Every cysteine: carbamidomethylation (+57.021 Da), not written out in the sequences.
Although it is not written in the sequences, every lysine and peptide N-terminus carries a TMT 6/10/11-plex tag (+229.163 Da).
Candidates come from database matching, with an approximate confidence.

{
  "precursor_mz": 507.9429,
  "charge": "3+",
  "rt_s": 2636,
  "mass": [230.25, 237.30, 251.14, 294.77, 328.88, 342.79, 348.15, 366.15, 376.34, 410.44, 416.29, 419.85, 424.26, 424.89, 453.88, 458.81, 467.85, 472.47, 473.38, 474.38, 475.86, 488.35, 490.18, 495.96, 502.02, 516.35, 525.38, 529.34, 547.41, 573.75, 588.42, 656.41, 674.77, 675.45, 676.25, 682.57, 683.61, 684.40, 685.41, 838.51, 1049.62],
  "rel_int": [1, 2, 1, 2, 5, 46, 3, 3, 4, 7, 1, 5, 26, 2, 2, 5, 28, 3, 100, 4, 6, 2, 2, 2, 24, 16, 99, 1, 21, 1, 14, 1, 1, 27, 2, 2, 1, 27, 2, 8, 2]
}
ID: VSMHYSDPK
Posterior probability: 99%
Competing matches: none
Modifications: only the fixed ones | Calculated monoisotopic mass: 1520.8063 Da | Bonds covered: 7 of 8 | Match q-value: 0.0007 | Source protein: RNA-binding protein 10 (RBM10, P98175) | Location: 202-210 | Organism: Homo sapiens | Order not shown by the fragments: V1-S2
Peaks accounted for:
237.30 y2++
342.79 b4++
376.34 y1
416.29 b2
419.85 y5++
424.26 b5++
458.81 b6-H2O++
467.85 b6++
473.38 y2
474.38 y2 isotope
502.02 precursor-H2O+++
516.35 b7-H2O++
525.38 b7++
547.41 b3
588.42 y3
675.45 y4
676.25 y4 isotope
684.40 b4
685.41 b4 isotope
838.51 y5

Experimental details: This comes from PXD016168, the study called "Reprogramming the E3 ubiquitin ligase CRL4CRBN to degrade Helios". The sample was obtained from Homo sapiens. Recorded for this sample: run type: fraction series; strain: Jurkat; material: cells; health: T-cell acute lymphoblastic leukemia cell line; time: 4 hours; tmt channels: vehicle (DMSO) x3, ALV1 1 µM, ALV2 1 µM; fraction: 13. Protease: trypsin. The mass spectrometer used was Orbitrap Fusion Lumos, with CID as the fragmentation method. Fragment m/z values are accurate only to about 0.5.